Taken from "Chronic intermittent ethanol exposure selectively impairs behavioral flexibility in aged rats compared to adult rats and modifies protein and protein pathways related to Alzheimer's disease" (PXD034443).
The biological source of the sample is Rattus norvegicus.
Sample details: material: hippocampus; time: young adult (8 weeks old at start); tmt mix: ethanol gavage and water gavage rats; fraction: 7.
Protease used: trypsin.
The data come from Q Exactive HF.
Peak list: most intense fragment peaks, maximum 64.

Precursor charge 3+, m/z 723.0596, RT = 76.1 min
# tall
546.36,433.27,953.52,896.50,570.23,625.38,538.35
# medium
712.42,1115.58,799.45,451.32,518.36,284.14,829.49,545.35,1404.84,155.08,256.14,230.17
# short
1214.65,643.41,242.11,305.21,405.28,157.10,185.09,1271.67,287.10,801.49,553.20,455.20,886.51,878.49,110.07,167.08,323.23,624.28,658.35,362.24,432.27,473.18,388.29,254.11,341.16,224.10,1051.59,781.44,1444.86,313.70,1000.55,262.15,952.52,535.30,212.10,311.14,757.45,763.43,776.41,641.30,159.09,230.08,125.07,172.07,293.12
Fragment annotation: 451.32 is y1 +K(+304.21) | 538.35 is y2 +S | 625.38 is y3 +S | 712.42 is y4 +S | 799.45 is y5 +S | 896.50 is y6 +P | 953.52 is y7 +G | 362.24 is b1 +(+304.21)-G | 433.27 is b2 +A | 546.36 is b3 +I | 643.41 is b4 +P | 829.49 is b5 +W | 886.51 is b6 +G | 1000.55 is b7 +N | 1115.58 is b8 +D | 1214.65 is b9 +V | 1271.67 is b10 +G | 781.44 is y5-H2O | 878.49 is y6-H2O | 405.28 is a2 | 518.36 is a3 | 801.49 is a5 | 155.08 is GP internal | 157.10 is VG internal | 167.08 is PS-H2O internal | 172.07 is GN internal | 185.09 is PS internal | 224.10 is GPS-H2O internal | 230.08 is ND internal | 242.11 is GPS internal | 256.14 is PW-CO internal | 284.14 is PW internal | 287.10 is GND internal | 341.16 is PWG internal | 455.20 is PWGN internal | 473.18 is WGND internal | 570.23 is PWGND internal | 159.09 is imm W | 305.21 is whole tag
Interpretation: (+304.21)-GAIPWGNDVGPSSSSK(+304.21) (confident, 99%)
Modified residues: a TMTpro tag on the N-terminus and a TMTpro tag on K16
Calculated monoisotopic mass: 2166.1566 Da
Order not shown by the fragments: none